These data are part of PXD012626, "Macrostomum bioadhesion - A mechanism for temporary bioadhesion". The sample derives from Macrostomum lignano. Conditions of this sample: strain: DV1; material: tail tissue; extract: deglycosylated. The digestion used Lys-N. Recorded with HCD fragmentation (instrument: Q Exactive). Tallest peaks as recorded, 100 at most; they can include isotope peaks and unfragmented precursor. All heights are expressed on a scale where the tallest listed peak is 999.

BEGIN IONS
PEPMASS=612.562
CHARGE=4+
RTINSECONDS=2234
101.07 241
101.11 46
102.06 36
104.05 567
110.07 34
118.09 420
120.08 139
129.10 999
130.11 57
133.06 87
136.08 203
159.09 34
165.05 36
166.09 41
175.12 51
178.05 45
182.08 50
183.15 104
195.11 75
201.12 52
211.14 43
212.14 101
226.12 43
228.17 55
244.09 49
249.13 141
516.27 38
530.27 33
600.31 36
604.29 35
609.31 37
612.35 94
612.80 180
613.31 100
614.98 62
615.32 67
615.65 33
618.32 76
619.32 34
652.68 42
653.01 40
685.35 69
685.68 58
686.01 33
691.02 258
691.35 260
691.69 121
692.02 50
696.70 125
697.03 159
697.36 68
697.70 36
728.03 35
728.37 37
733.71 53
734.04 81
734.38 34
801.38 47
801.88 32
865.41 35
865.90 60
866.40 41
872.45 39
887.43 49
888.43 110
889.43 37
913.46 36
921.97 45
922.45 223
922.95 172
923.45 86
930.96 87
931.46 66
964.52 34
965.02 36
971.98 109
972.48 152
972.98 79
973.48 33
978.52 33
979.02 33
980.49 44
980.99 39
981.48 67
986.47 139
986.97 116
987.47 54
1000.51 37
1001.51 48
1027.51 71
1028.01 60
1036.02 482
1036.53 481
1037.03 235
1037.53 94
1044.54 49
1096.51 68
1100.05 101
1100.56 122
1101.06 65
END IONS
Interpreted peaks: 101.07 imm Q | 101.11 a1 | 102.06 imm E | 104.05 imm M | 118.09 y1 | 211.14 b2-NH3 | 228.17 b2 | 249.13 y2 | 516.27 y9-NH3^2 | 600.31 b10^2 | 614.98 b16^3 | 615.32 b16^3 iso1 | 615.65 b16^3 iso2 | 652.68 b17^3 | 653.01 b17^3 iso1 | 691.02 b18^3 | 691.35 b18^3 iso1 | 691.69 b18^3 iso2 | 692.02 b18^3 iso3 | 733.71 b19^3 | 734.04 b19^3 iso1 | 734.38 b19^3 iso2 | 913.46 b16-NH3^2 | 921.97 b16^2 | 978.52 b17^2 | 979.02 b17^2 iso1 | 1027.51 b18-NH3^2 | 1028.01 b18-NH3^2 iso1 | 1036.02 b18^2 | 1036.53 b18^2 iso1 | 1037.03 b18^2 iso2 | 1037.53 b18^2 iso3 | 1100.05 b19^2 | 1100.56 b19^2 iso1 | 1101.06 b19^2 iso2
Rank 1: KVLESRQNEDEARLSSLDQMV, 90%
Monoisotopic mass: 2446.2122 Da; Share of listed intensity explained: 45%; Cleavages seen: 7 of 20; From protein: Tropomyosin (A0A1I8HY95); Position in protein: 128-148; Neutral mass: 2446.219 Da